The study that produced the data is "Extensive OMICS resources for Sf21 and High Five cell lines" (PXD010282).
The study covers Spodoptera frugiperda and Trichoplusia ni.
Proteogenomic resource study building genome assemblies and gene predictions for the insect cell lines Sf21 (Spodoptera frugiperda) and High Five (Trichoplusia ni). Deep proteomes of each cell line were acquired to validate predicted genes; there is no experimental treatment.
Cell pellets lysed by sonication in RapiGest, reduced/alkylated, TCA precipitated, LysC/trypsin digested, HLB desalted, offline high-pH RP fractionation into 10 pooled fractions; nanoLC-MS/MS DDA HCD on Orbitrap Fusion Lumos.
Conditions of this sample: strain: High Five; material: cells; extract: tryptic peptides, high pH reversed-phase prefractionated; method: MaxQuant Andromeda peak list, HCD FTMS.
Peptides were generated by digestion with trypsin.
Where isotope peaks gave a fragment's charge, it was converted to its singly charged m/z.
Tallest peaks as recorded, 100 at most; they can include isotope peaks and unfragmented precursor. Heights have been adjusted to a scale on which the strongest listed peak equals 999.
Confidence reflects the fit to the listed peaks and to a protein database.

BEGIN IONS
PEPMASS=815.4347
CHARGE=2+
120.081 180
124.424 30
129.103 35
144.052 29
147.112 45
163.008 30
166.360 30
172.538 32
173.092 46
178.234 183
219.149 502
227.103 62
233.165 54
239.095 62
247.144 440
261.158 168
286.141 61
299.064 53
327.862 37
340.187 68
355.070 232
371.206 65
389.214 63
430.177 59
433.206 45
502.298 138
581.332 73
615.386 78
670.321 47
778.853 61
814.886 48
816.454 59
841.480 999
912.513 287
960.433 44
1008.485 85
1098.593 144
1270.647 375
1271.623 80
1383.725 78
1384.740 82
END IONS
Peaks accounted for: 147.112 y1 +K, 261.158 y2 +N, 389.214 y3 +Q, 502.298 y4 +L, 615.386 y5 +I, 841.480 y7 +PE, 912.513 y8 +A, 1098.593 y9 +W, 1270.647 y11 +GD, 1383.725 y12 +I, 247.144 b2 +VF, 129.103 y1-H2O, 371.206 y3-H2O, 219.149 a2, 227.103 PE internal, 286.141 IGD internal, 340.187 PEI internal, 433.206 FIGD internal, 581.332 PEILQ internal, 120.081 F immonium, 1384.740 y12 M+1
Best match: VFIGDWAPEILQNK
Estimated probability: 0.99
Mods: none
Monoisotopic mass: 1628.8562 Da
Error: -0.9 ppm
Bonds covered: 10 of 13
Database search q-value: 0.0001
Protein's organism: Trichoplusia ni
Measured neutral mass: 1628.855 Da